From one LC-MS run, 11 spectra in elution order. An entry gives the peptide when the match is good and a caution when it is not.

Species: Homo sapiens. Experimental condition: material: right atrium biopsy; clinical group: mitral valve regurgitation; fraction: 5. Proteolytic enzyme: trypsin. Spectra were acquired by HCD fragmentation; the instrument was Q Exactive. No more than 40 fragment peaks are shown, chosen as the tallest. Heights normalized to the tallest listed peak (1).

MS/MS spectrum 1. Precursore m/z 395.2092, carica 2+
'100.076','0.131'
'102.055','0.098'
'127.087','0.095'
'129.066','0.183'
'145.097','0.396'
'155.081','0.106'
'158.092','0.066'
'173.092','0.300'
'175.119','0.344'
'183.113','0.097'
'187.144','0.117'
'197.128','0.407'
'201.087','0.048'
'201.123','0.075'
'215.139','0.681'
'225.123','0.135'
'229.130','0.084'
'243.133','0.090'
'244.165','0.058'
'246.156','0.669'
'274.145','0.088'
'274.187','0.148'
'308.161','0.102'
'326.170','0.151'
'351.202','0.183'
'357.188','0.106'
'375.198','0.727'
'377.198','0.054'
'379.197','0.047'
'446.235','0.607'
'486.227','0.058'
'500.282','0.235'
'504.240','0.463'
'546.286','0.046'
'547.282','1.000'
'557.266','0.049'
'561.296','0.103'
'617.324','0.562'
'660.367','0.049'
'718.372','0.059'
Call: ELTAEAR - low; else ATLEEAR - very low
Observed mass: 788.404 Da
Matched peaks for the first candidate:
'100.076','0.131' ?
'102.055','0.098' a1
'127.087','0.095' ?
'129.066','0.183' ?
'145.097','0.396' internal TA-28
'155.081','0.106' internal TA-18
'158.092','0.066' y1-17
'173.092','0.300' internal TA
'175.119','0.344' y1
'183.113','0.097' ?
'187.144','0.117' ?
'197.128','0.407' ?
'201.087','0.048' internal AE
'201.123','0.075' ?
'215.139','0.681' a2
'225.123','0.135' b2-18
'229.130','0.084' y2-17
'243.133','0.090' b2
'244.165','0.058' ?
'246.156','0.669' y2
'274.145','0.088' y5^2
'274.187','0.148' ?
'308.161','0.102' ?
'326.170','0.151' b3-18
'351.202','0.183' ?
'357.188','0.106' y3-18
'375.198','0.727' y3
'377.198','0.054' ?
'379.197','0.047' ?
'446.235','0.607' y4
'486.227','0.058' ?
'500.282','0.235' ?
'504.240','0.463' ?
'546.286','0.046' ?
'547.282','1.000' y5
'557.266','0.049' ?
'561.296','0.103' ?
'617.324','0.562' ?
'660.367','0.049' y6
'718.372','0.059' ?

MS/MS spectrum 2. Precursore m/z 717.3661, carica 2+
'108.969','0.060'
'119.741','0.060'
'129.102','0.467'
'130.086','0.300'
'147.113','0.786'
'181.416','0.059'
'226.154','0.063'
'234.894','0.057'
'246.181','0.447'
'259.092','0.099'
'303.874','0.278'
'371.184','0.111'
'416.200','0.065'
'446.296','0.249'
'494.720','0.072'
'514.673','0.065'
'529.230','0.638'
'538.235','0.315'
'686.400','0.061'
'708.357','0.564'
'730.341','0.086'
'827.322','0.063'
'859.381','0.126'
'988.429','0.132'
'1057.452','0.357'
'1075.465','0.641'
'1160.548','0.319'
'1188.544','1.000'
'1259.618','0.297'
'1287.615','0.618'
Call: QRNTETEESLVK - fairly high
Calculated mass: 1432.7158 Da; From protein: Guanylate kinase (GUK1, Q16774); Protein positions: 136-147; Protein's organism: Homo sapiens; Observed mass: 1432.718 Da
Matched peaks:
'108.969','0.060' ?
'119.741','0.060' ?
'129.102','0.467' y1-18
'130.086','0.300' y1-17
'147.113','0.786' y1
'181.416','0.059' ?
'226.154','0.063' ?
'234.894','0.057' ?
'246.181','0.447' y2
'259.092','0.099' internal EE
'303.874','0.278' ?
'371.184','0.111' ?
'416.200','0.065' ?
'446.296','0.249' y4
'494.720','0.072' b8^2
'514.673','0.065' ?
'529.230','0.638' b9-18^2
'538.235','0.315' b9^2
'686.400','0.061' ?
'708.357','0.564' prec-18^2
'730.341','0.086' b6
'827.322','0.063' ?
'859.381','0.126' b7
'988.429','0.132' b8
'1057.452','0.357' b9-18
'1075.465','0.641' b9
'1160.548','0.319' a10
'1188.544','1.000' b10
'1259.618','0.297' a11
'1287.615','0.618' b11

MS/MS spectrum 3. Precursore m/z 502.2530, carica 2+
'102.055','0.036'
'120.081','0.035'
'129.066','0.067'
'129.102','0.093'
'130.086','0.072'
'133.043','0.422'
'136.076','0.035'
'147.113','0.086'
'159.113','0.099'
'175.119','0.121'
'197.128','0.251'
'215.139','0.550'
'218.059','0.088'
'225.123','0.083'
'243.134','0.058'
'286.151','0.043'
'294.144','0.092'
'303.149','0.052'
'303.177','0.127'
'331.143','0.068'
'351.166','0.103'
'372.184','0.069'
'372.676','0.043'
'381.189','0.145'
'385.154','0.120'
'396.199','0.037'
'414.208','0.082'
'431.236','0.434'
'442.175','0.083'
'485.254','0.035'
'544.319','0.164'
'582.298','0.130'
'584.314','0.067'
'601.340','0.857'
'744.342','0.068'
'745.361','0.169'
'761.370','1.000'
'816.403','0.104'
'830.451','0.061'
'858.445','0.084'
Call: EIC[+57.0215]GIQQR - high
Calculated mass: 1002.4917 Da; From protein: Obscurin (OBSCN, Q5VST9); Protein positions: 5998-6005; Protein's organism: Homo sapiens; Observed mass: 1002.491 Da
Matched peaks:
'102.055','0.036' a1
'120.081','0.035' ?
'129.066','0.067' ?
'129.102','0.093' ?
'130.086','0.072' ?
'133.043','0.422' C(cam) immonium
'136.076','0.035' ?
'147.113','0.086' ?
'159.113','0.099' ?
'175.119','0.121' y1
'197.128','0.251' ?
'215.139','0.550' a2
'218.059','0.088' internal C[+57.0215]G
'225.123','0.083' b2-18
'243.134','0.058' b2
'286.151','0.043' y2-17
'294.144','0.092' ?
'303.149','0.052' ?
'303.177','0.127' y2
'331.143','0.068' internal IC[+57.0215]G
'351.166','0.103' ?
'372.184','0.069' ?
'372.676','0.043' y6-17^2
'381.189','0.145' y6^2
'385.154','0.120' b3-18
'396.199','0.037' ?
'414.208','0.082' y3-17
'431.236','0.434' y3
'442.175','0.083' b4-18
'485.254','0.035' ?
'544.319','0.164' y4
'582.298','0.130' ?
'584.314','0.067' y5-17
'601.340','0.857' y5
'744.342','0.068' y6-17
'745.361','0.169' ?
'761.370','1.000' y6
'816.403','0.104' ?
'830.451','0.061' ?
'858.445','0.084' ?

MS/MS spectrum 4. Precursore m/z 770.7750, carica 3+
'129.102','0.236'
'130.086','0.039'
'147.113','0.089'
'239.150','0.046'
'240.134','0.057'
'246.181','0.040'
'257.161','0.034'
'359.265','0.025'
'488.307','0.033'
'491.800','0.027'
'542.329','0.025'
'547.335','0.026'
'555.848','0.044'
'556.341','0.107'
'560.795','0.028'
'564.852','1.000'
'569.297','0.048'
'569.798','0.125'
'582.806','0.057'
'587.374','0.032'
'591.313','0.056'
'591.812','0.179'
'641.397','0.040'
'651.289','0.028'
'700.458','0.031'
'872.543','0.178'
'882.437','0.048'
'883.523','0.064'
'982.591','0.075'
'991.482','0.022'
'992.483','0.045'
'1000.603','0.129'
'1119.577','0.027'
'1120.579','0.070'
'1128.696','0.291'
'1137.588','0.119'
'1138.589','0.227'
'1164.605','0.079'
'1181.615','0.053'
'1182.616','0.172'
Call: not identified
Observed mass: 2309.303 Da

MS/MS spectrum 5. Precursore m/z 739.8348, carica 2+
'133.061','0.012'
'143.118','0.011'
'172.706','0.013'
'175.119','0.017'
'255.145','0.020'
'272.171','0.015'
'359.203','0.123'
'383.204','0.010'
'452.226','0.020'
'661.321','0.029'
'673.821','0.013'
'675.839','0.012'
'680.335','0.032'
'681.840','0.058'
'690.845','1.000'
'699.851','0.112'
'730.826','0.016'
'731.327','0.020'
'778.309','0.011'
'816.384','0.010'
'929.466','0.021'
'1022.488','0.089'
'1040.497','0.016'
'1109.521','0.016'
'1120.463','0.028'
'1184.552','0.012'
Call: unidentified
Observed mass: 1477.655 Da

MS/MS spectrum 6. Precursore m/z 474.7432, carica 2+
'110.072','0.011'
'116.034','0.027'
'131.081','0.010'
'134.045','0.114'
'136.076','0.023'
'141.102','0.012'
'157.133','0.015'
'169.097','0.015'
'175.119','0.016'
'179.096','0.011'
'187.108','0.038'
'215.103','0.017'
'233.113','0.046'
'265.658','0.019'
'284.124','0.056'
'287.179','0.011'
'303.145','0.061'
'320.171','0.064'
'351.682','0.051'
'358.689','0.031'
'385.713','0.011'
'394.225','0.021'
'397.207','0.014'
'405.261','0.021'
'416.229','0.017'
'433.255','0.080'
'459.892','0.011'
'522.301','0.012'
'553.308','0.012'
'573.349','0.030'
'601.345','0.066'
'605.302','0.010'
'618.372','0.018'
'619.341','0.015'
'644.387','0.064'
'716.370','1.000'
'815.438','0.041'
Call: no peptide assigned
Observed mass: 947.472 Da

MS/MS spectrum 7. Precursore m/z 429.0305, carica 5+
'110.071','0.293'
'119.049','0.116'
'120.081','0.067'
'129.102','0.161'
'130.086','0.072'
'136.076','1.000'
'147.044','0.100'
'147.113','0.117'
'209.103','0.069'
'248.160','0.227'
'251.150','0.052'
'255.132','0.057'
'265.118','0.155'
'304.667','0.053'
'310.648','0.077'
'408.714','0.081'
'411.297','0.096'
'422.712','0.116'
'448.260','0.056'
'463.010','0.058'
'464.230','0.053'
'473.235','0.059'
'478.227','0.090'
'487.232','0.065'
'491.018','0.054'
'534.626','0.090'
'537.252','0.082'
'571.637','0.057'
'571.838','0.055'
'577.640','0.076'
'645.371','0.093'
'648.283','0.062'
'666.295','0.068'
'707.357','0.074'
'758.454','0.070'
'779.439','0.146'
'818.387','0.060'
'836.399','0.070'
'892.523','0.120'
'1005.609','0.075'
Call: YEGGREHVAHLLFLRDTK - fairly high
Calculated mass: 2140.1178 Da; From protein: Alpha-1-acid glycoprotein 2 (ORM2, P19652); Protein positions: 109-126; Protein's organism: Homo sapiens; Observed mass: 2140.116 Da
Matched peaks:
'110.071','0.293' H immonium
'119.049','0.116' ?
'120.081','0.067' F immonium
'129.102','0.161' y1-18
'130.086','0.072' y1-17
'136.076','1.000' Y immonium
'147.044','0.100' ?
'147.113','0.117' y1
'209.103','0.069' internal AH
'248.160','0.227' y2
'251.150','0.052' internal HL
'255.132','0.057' ?
'265.118','0.155' a2
'304.667','0.053' ?
'310.648','0.077' ?
'408.714','0.081' ?
'411.297','0.096' ?
'422.712','0.116' ?
'448.260','0.056' ?
'463.010','0.058' ?
'464.230','0.053' ?
'473.235','0.059' ?
'478.227','0.090' ?
'487.232','0.065' ?
'491.018','0.054' ?
'534.626','0.090' ?
'537.252','0.082' ?
'571.637','0.057' ?
'571.838','0.055' y9^2
'577.640','0.076' ?
'645.371','0.093' ?
'648.283','0.062' ?
'666.295','0.068' ?
'707.357','0.074' ?
'758.454','0.070' ?
'779.439','0.146' y6
'818.387','0.060' ?
'836.399','0.070' ?
'892.523','0.120' y7
'1005.609','0.075' y8

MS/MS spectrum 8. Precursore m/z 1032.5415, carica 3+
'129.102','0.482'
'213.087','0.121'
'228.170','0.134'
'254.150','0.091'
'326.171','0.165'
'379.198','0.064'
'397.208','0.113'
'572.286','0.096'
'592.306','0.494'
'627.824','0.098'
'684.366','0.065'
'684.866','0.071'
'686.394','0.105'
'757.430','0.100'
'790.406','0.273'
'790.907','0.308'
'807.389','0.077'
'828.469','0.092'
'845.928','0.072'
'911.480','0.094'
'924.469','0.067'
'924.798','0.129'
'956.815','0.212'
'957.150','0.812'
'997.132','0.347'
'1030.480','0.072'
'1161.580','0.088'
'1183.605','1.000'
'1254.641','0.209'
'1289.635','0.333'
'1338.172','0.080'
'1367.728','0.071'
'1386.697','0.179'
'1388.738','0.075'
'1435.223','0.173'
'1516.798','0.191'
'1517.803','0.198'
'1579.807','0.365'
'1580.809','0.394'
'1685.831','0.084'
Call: VKPPPSPTTEGPSLQPDLAPEEAAGTQRPK - fairly high
Calculated mass: 3094.5935 Da; From protein: PALM2-AKAP2 fusion protein (PALM2AKAP2, Q9Y2D5); Protein positions: 1004-1033; Protein's organism: Homo sapiens; Observed mass: 3094.603 Da
Matched peaks:
'129.102','0.482' y1-18
'213.087','0.121' internal PD
'228.170','0.134' b2
'254.150','0.091' ?
'326.171','0.165' internal PDL
'379.198','0.064' internal PPPS
'397.208','0.113' internal PDLA
'572.286','0.096' ?
'592.306','0.494' y11^2
'627.824','0.098' y12^2
'684.366','0.065' y13^2
'684.866','0.071' y13^2 13C
'686.394','0.105' y6
'757.430','0.100' y7
'790.406','0.273' y15^2
'790.907','0.308' y15^2 13C
'807.389','0.077' ?
'828.469','0.092' y8
'845.928','0.072' y16-17^2
'911.480','0.094' ?
'924.469','0.067' y27^3
'924.798','0.129' y27^3 13C
'956.815','0.212' y28^3
'957.150','0.812' ?
'997.132','0.347' ?
'1030.480','0.072' ?
'1161.580','0.088' b23-17^2
'1183.605','1.000' y11
'1254.641','0.209' y12
'1289.635','0.333' ?
'1338.172','0.080' ?
'1367.728','0.071' y13
'1386.697','0.179' ?
'1388.738','0.075' b14
'1435.223','0.173' ?
'1516.798','0.191' b15
'1517.803','0.198' b15 13C
'1579.807','0.365' y15
'1580.809','0.394' y15 13C
'1685.831','0.084' ?

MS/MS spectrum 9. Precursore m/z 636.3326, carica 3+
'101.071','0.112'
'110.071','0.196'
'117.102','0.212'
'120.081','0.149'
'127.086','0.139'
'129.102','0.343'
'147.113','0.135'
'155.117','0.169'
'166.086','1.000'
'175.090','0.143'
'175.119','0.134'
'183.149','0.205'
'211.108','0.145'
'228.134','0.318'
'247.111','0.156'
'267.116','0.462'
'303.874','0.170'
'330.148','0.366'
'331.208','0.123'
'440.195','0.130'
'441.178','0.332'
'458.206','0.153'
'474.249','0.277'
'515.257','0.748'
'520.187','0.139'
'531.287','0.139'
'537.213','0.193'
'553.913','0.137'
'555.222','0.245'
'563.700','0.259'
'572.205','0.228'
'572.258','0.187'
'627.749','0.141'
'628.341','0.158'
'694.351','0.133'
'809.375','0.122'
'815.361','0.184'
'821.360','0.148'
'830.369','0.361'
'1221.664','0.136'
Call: no reliable match
Observed mass: 1905.976 Da

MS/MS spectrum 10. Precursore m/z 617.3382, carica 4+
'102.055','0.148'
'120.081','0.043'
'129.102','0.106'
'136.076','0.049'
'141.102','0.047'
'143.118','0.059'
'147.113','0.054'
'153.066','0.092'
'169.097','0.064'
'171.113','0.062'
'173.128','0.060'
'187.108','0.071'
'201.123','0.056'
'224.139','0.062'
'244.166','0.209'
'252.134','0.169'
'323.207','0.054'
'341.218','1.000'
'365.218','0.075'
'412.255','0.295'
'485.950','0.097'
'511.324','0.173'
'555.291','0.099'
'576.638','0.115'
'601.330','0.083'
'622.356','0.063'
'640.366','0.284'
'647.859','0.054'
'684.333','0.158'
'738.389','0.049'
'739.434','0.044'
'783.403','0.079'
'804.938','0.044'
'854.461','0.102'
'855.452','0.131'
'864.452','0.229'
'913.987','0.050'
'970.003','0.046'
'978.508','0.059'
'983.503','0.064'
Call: unassigned
Observed mass: 2465.324 Da

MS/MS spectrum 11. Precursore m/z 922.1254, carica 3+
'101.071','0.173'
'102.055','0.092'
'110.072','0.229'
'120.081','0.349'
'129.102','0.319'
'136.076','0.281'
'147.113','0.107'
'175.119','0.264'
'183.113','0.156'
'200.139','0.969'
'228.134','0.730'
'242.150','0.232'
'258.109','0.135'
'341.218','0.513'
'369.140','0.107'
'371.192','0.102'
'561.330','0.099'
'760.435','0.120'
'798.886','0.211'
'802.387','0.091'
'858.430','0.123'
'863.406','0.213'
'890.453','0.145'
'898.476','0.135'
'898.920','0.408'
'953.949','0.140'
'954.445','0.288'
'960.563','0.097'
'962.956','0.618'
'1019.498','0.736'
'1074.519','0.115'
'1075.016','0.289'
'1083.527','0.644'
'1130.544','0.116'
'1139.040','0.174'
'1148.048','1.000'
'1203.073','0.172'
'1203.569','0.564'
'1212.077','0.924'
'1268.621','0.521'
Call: not identified
Observed mass: 2763.354 Da